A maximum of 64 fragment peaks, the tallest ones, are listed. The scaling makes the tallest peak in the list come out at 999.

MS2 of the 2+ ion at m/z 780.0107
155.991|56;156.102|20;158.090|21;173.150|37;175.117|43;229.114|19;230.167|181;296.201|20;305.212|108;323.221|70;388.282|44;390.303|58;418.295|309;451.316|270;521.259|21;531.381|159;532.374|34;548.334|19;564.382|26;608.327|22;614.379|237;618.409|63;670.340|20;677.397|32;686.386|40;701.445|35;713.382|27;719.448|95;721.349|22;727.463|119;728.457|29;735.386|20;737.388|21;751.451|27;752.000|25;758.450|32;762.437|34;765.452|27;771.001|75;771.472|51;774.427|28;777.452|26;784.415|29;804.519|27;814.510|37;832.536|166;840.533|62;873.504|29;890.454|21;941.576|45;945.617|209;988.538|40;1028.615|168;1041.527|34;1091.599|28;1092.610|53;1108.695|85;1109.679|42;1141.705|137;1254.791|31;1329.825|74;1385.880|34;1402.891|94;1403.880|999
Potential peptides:
- [TMTpro]-LISTLIYK[TMTpro] (highly likely)
Modifications: a TMTpro tag on the N-terminus and a TMTpro tag on K8
Elemental formula: C62[13C]14H129N11[15N]4O18
Calculated monoisotopic mass: 1557.9991 Da
Mass error: +5.0 ppm
Bonds covered: 7 of 7
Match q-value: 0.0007
Neutral mass: 1558.007 Da
Stretches of unproven order: none
What each peak is:
* 451.316 = y1+
* 614.379 = y2+
* 727.463 = y3+
* 840.533 = y4+
* 941.576 = y5+
* 1028.615 = y6+
* 1141.705 = y7+
* 418.295 = b1+
* 531.381 = b2+
* 618.409 = b3+
* 719.448 = b4+
* 832.536 = b5+
* 945.617 = b6+
* 1108.695 = b7+
* 701.445 = b4-H2O+
* 390.303 = a1+
* 771.001 = precursor-H2O++
* 771.472 = precursor-NH3++
* 305.212 = intact tag

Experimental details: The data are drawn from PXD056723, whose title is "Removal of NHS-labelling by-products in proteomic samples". Species listed for the study: Homo sapiens and Bos taurus. Tryptic digests labelled with TMTpro, quenched/treated with Tris, hydroxylamine or methylamine (or methanol, ammonium hydroxide for protein mix, 3 h); channels pooled and phosphopeptides enriched with magnetic Zr IMAC beads; LC-MS/MS on Orbitrap Ascend. Sample conditions: strain: Expi293; material: cell line tryptic peptides; treatment: Tris quench. Protease for the digest: trypsin. Instrument used: Orbitrap Ascend. Fragmentation used: HCD.